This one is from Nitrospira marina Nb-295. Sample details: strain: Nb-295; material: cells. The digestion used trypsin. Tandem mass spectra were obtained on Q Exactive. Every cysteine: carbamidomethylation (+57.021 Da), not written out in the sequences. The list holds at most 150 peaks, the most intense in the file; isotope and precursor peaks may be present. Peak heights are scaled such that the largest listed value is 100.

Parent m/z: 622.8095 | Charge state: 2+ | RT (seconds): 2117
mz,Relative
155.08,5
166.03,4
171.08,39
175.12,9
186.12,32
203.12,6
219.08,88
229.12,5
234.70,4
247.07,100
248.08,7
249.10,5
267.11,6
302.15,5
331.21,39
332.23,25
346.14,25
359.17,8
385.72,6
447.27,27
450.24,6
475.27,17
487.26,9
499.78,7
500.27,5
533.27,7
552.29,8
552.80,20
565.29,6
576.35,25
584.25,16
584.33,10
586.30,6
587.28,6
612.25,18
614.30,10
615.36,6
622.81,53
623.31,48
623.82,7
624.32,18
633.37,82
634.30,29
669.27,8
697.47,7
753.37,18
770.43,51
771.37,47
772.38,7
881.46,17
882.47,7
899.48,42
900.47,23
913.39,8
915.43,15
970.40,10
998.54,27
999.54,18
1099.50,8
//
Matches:
  DMVEHGPFGKK: 0.99
PTMs: none; Elemental formula: C55H85N15O16S; Error: +2.0 ppm; Bonds covered: 8 of 10; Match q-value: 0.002; Neutral mass: 1243.604 Da; Stretches of unproven order: P7-F8
Interpreted peaks:
* 332.23 = y3
* 576.35 = y5
* 633.37 = y6
* 770.43 = y7
* 385.72 = y7^2
* 899.48 = y8
* 450.24 = y8^2
* 998.54 = y9
* 499.78 = y9^2
* 565.29 = y10^2
* 247.07 = b2
* 346.14 = b3
* 612.25 = b5
* 669.27 = b6
* 913.39 = b8
* 970.40 = b9
* 881.46 = y8-18
* 219.08 = a2
* 584.25 = a5
* 622.81 = precursor^2
* 155.08 = int GP
* 186.12 = int GK
* 229.12 = int VE
* 249.10 = int EH-18
* 267.11 = int EH
* 302.15 = int GPF
* 359.17 = int GPFG
* 248.08 = b2 isotope
* 623.31 = precursor^2 isotope
* 882.47 = y8-18 isotope
* 900.47 = y8 isotope
* 999.54 = y9 isotope